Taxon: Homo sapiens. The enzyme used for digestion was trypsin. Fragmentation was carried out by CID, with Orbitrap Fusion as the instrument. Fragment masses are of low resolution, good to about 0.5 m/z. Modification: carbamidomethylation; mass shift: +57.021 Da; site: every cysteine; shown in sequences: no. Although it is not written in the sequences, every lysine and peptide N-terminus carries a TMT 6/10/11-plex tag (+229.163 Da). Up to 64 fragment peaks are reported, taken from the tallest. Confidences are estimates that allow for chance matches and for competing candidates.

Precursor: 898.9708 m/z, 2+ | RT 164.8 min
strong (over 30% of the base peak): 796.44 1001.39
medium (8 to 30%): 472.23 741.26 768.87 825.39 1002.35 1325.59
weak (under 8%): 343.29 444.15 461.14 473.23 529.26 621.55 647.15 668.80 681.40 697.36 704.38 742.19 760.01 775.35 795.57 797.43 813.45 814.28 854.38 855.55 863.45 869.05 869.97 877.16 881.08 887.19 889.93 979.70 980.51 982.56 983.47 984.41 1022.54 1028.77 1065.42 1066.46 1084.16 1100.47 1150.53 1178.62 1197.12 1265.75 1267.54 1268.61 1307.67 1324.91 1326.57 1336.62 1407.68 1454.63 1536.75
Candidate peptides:
- LEPQVPEQWAELE	99%
Formula: C79[13C]4H126N17[15N]O26
Precursor mass error: +4.2 ppm
Backbone bonds with an ion: 9 of 12
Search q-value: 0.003
From protein: Laminin subunit beta-2 (LAMB2, P55268)
Protein's organism: Homo sapiens
Observed mass: 1795.927 Da
Specificity: one end was not made by the enzyme
Order taken from the database: P3-Q4, P6-E7, L12-E13
Fragment annotation: {"y4": 461.14, "b2": 472.23, "b2 M+1": 473.23, "y5": 647.15, "b4": 697.36, "y6": 775.35, "b5": 796.44, "b5 M+1": 797.43, "parent-H2O++": 889.93, "y8-H2O": 983.47, "y8": 1001.39, "y8 M+1": 1002.35, "b7": 1022.54, "y9": 1100.47, "b8": 1150.53, "y11": 1325.59, "y11 M+1": 1326.57, "b9": 1336.62, "b10": 1407.68, "y12": 1454.63, "b11": 1536.75}